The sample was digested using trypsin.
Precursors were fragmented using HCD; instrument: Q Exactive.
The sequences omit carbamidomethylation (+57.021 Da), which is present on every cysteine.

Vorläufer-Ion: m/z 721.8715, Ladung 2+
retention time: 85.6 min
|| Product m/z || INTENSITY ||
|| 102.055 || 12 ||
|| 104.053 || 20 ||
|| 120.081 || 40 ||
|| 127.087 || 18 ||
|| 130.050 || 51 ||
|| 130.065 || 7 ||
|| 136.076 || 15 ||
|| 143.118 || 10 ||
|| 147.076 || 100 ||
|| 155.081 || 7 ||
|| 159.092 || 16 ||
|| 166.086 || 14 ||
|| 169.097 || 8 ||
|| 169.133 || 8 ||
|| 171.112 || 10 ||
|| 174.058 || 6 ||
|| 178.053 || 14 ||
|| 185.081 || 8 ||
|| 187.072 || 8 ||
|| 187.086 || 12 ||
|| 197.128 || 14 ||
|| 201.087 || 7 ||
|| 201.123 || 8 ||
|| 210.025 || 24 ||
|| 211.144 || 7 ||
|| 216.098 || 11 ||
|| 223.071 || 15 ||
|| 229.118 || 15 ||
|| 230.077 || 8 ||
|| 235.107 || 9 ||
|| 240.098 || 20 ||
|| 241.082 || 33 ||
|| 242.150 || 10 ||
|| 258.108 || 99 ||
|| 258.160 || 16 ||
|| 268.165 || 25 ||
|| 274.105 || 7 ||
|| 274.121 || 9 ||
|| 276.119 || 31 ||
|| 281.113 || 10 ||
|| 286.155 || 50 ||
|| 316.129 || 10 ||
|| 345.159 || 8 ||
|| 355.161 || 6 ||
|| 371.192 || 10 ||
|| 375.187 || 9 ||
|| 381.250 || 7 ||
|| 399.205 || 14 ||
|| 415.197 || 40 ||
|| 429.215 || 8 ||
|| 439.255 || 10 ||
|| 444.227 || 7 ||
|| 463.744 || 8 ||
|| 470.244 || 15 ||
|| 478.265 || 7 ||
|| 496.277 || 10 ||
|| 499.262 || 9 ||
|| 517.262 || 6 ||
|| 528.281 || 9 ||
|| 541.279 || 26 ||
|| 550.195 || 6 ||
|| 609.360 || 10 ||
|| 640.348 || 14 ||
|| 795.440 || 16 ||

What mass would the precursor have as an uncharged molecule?
The neutral mass is 1441.728 Da, from (m/z − 1.00728) × 2.

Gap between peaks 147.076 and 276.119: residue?
The interval measures 129.043 and matches glutamate (E), residue mass 129.043.

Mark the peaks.
y1 = 147.076; y2 = 276.119; y3 = 375.187; y5 = 517.262; b2 = 286.155; b3 = 415.197; b4 = 528.281; b7 = 795.440; y1-NH3 = 130.050; y2-H2O = 258.108; a2 = 258.160; int. VA-CO = 143.118; int. PV-CO = 169.133; int. VA = 171.112; int. PV = 197.128; int. VE-CO = 201.123; int. LP = 211.144; int. VE = 229.118; int. AAV = 242.150; int. PVA = 268.165; int. AMA = 274.121; int. WE = 316.129; int. AMAA = 345.159; int. AAVE = 371.192; int. LPVA = 381.250; int. PVAM = 399.205; int. WEL = 429.215; int. ELPV = 439.255; int. PVAMA = 470.244; int. PVAMAA = 541.279; Imm-E = 102.055; Imm-M = 104.053; Imm-W = 159.092

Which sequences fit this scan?
  VWELPVAMAAVEQ | 99%

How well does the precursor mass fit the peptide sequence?
The m/z calculates to 721.8710, so the error is +0.6 ppm.